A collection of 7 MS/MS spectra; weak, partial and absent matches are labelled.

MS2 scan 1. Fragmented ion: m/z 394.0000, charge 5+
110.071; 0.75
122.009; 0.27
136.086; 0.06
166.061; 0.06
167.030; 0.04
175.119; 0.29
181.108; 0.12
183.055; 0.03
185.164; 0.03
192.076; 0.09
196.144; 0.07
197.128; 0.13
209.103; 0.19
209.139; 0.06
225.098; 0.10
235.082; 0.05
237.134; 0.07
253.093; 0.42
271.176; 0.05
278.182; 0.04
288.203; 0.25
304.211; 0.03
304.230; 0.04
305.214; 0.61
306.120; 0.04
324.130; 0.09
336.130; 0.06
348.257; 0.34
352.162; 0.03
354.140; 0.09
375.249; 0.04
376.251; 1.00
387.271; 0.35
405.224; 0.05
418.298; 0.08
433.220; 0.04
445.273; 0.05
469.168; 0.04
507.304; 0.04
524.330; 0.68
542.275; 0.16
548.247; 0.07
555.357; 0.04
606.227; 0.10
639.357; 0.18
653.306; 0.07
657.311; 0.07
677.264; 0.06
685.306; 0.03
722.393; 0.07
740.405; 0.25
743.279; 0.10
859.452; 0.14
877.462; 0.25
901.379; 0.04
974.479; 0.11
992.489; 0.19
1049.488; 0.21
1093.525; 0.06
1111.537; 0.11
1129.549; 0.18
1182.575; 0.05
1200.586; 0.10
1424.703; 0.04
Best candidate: [+304.2071]-AC[+45.9877]QIAHDHTDHVIR, probable
Marked peaks:
m/z 175.12: y1
m/z 288.20: y2
m/z 387.27: y3
m/z 524.33: y4
m/z 639.36: y5
m/z 740.41: y6
m/z 877.46: y7
m/z 992.49: y8
m/z 1129.55: y9
m/z 1200.59: y10
m/z 376.25: b1
m/z 653.31: b3
m/z 974.48: b6
m/z 271.18: y2-NH3
m/z 507.30: y4-NH3
m/z 722.39: y6-H2O
m/z 859.45: y7-H2O
m/z 1111.54: y9-H2O
m/z 1182.58: y10-H2O
m/z 1424.70: y12-NH3
m/z 348.26: a1
m/z 181.11: internal AH-CO
m/z 209.10: internal AH
m/z 209.14: internal HV-CO
m/z 225.10: internal HD-CO
m/z 237.13: internal HV
m/z 253.09: internal HD
m/z 324.13: internal AHD
m/z 336.13: internal DHT-H2O
m/z 352.16: internal DHV
m/z 354.14: internal DHT
m/z 469.17: internal DHTD
m/z 110.07: immonium H
m/z 305.21: intact tag

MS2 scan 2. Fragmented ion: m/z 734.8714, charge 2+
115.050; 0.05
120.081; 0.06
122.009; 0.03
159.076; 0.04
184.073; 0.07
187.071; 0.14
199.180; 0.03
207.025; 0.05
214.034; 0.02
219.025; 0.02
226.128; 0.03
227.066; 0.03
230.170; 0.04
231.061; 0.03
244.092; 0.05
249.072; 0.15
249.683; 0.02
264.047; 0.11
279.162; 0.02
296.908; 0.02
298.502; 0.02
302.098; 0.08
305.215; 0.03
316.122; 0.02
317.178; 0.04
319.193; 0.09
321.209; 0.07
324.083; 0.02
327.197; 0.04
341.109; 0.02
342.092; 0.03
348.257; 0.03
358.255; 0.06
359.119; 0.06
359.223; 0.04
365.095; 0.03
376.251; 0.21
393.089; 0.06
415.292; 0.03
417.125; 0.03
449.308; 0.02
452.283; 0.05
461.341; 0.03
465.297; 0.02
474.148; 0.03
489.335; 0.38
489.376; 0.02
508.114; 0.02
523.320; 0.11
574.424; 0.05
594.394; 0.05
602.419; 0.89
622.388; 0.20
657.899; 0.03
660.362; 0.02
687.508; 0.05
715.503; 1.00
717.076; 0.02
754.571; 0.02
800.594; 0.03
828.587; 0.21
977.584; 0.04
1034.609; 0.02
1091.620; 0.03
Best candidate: [+304.2071]-ALLLLC[+45.9877]GGEDD, probable
Marked peaks:
m/z 249.07: y2
m/z 376.25: b1
m/z 489.34: b2
m/z 602.42: b3
m/z 715.50: b4
m/z 828.59: b5
m/z 977.58: b6
m/z 1034.61: b7
m/z 1091.62: b8
m/z 231.06: y2-H2O
m/z 417.13: y4-H2O
m/z 474.15: y5-H2O
m/z 348.26: a1
m/z 461.34: a2
m/z 574.42: a3
m/z 687.51: a4
m/z 800.59: a5
m/z 115.05: internal GG
m/z 159.08: internal GE-CO
m/z 187.07: internal GE
m/z 207.03: internal C[+45.9877]G
m/z 244.09: internal GGE
m/z 264.05: internal C[+45.9877]GG
m/z 302.10: internal GED
m/z 359.12: internal GGED
m/z 393.09: internal C[+45.9877]GGE
m/z 305.22: intact tag

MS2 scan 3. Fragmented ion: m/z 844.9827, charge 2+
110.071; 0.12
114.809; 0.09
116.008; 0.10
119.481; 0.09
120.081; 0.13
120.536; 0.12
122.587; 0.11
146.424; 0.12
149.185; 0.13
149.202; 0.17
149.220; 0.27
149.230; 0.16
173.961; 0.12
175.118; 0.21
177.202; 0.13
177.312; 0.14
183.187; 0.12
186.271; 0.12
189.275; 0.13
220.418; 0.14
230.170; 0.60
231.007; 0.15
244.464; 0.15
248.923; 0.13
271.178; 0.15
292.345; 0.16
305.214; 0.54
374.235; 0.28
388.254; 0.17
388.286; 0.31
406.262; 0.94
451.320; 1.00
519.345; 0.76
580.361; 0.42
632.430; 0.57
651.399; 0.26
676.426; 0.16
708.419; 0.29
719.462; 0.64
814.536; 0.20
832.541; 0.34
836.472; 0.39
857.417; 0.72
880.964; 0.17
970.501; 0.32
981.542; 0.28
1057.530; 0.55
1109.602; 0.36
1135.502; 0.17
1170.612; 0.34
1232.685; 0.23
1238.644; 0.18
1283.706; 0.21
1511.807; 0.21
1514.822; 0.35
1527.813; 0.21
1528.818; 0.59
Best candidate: [+304.2071]-TLLSLC[+45.9877]GAEK[+304.2071], probable
Marked peaks:
m/z 451.32: y1
m/z 580.36: y2
m/z 651.40: y3
m/z 708.42: y4
m/z 857.42: y5
m/z 970.50: y6
m/z 1057.53: y7
m/z 1170.61: y8
m/z 1283.71: y9
m/z 406.26: b1
m/z 519.35: b2
m/z 632.43: b3
m/z 719.46: b4
m/z 832.54: b5
m/z 981.54: b6
m/z 1109.60: b8
m/z 1238.64: b9
m/z 814.54: b5-H2O
m/z 836.47: precursor-NH3++
m/z 305.21: intact tag

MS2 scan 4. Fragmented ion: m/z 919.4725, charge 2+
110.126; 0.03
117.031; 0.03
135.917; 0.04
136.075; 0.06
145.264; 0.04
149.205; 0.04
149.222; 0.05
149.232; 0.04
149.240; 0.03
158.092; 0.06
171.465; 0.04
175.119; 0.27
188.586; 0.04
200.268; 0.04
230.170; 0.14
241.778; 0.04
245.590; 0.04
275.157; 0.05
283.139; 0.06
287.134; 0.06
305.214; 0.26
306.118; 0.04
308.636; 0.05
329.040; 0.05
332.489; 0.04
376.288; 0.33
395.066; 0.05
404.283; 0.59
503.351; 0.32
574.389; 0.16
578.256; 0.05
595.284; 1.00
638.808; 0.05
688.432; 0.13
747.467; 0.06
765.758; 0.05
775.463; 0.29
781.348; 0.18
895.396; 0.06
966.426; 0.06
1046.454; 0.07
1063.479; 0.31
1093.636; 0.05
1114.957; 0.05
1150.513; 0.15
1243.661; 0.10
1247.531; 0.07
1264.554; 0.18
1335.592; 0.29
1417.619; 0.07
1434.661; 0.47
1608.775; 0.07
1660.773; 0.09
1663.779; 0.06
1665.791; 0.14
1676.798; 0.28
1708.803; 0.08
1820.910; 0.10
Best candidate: (tmtpro)-VVANSPANADYQER, secure
Theoretical neutral mass: 1836.9291 Da | Error: +0.7 ppm | Explained intensity: 74% | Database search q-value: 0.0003 | Order taken from the database: A9-D10, Y11-E13
Marked peaks:
m/z 175.12: y1
m/z 595.28: y4
m/z 781.35: y6
m/z 895.40: y7
m/z 966.43: y8
m/z 1063.48: y9
m/z 1150.51: y10
m/z 1264.55: y11
m/z 1335.59: y12
m/z 1434.66: y13
m/z 404.28: b1
m/z 503.35: b2
m/z 574.39: b3
m/z 688.43: b4
m/z 775.46: b5
m/z 1243.66: b10
m/z 158.09: y1-NH3
m/z 287.13: y2-NH3
m/z 578.26: y4-NH3
m/z 1046.45: y9-NH3
m/z 1247.53: y11-NH3
m/z 376.29: a1
m/z 747.47: a5
m/z 283.14: internal PAN
m/z 136.08: immonium Y
m/z 305.21: intact tag

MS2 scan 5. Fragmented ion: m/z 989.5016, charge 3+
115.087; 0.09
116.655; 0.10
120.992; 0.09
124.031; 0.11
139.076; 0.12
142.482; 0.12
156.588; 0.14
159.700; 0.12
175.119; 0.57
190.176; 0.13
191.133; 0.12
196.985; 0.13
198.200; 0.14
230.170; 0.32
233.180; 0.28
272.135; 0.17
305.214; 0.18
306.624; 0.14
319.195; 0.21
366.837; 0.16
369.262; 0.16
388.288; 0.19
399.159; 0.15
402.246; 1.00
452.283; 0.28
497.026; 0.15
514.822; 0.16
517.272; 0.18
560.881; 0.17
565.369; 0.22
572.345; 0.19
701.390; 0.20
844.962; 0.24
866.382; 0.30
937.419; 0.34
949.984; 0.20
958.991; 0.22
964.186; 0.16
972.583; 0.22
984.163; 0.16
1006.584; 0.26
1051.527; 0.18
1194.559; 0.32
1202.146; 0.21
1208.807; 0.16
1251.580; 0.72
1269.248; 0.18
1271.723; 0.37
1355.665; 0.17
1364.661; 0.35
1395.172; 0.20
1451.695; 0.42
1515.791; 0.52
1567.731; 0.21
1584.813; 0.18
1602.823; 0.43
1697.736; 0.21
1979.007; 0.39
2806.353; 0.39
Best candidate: [+304.2071]-K[+304.2071]YQNEEDSLGGSLATVC[+45.9877]DINR, probable
Marked peaks:
m/z 175.12: y1
m/z 402.25: y3
m/z 517.27: y4
m/z 866.38: y7
m/z 937.42: y8
m/z 1194.56: y11
m/z 1251.58: y12
m/z 1364.66: y13
m/z 1451.70: y14
m/z 369.26: b1++
m/z 514.82: b3++
m/z 1271.72: b5
m/z 1515.79: b7
m/z 1602.82: b8
m/z 958.99: b12++
m/z 272.14: y2-NH3
m/z 1584.81: b8-H2O
m/z 949.98: b12-H2O++
m/z 305.21: intact tag

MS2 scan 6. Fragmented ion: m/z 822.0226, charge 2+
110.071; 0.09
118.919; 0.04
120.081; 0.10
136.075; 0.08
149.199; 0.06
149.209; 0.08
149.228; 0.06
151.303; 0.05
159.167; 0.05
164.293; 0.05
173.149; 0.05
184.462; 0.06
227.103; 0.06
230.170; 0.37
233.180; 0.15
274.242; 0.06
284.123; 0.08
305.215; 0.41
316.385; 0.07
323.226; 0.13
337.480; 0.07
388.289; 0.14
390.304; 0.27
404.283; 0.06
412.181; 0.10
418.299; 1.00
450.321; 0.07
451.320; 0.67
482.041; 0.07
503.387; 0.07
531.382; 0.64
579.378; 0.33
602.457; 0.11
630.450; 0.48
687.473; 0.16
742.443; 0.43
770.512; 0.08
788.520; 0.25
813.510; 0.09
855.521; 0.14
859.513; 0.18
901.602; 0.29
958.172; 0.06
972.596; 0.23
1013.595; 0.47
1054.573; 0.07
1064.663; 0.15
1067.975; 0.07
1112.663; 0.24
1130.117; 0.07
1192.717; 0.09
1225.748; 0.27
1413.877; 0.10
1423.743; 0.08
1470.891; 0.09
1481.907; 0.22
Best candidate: (tmtpro)-LLVGTLYQK(tmtpro), secure
Theoretical neutral mass: 1642.0315 Da | Error: -0.5 ppm | Explained intensity: 67% | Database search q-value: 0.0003 | Order taken from the database: none
Marked peaks:
m/z 451.32: y1
m/z 579.38: y2
m/z 742.44: y3
m/z 855.52: y4
m/z 1013.60: y6
m/z 1112.66: y7
m/z 1225.75: y8
m/z 418.30: b1
m/z 531.38: b2
m/z 630.45: b3
m/z 687.47: b4
m/z 788.52: b5
m/z 901.60: b6
m/z 1064.66: b7
m/z 1192.72: b8
m/z 770.51: b5-H2O
m/z 390.30: a1
m/z 503.39: a2
m/z 602.46: a3
m/z 813.51: precursor-NH3++
m/z 136.08: immonium Y
m/z 305.22: intact tag

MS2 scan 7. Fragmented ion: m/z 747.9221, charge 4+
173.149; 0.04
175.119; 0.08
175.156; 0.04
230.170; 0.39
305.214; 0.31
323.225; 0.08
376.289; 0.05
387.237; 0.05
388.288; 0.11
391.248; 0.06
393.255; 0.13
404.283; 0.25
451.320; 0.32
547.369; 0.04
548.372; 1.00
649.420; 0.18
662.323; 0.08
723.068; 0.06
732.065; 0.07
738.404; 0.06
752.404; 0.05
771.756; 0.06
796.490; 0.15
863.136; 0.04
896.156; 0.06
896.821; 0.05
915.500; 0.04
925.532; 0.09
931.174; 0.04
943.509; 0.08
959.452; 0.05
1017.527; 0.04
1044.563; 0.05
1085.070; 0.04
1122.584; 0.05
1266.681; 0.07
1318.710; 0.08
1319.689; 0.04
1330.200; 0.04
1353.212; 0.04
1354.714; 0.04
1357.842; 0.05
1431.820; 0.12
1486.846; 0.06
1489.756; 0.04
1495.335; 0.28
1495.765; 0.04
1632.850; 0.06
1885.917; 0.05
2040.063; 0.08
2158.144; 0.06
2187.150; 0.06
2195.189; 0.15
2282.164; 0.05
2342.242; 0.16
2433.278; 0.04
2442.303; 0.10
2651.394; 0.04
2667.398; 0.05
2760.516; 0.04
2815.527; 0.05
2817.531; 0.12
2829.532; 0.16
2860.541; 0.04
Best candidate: none found

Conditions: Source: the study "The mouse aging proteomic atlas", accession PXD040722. Material from Mus musculus was analysed. Proteomic atlas of aging across eight mouse tissues (aorta, brain, heart, kidney, liver, lung, gastrocnemius muscle, abdominal skin) from male mice aged 6, 15, 24 and 30 months, with 4 biological replicates per age. Whole-tissue lysates and, for five tissues, a low-soluble protein-enriched fraction were analysed with TMT16plex labelling, so each multiplexed run combines all ages. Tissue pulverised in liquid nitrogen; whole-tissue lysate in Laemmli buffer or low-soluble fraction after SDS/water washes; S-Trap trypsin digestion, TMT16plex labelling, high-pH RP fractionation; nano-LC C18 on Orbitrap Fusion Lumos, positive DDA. enzyme=trypsin. Which instrument? Orbitrap Fusion Lumos.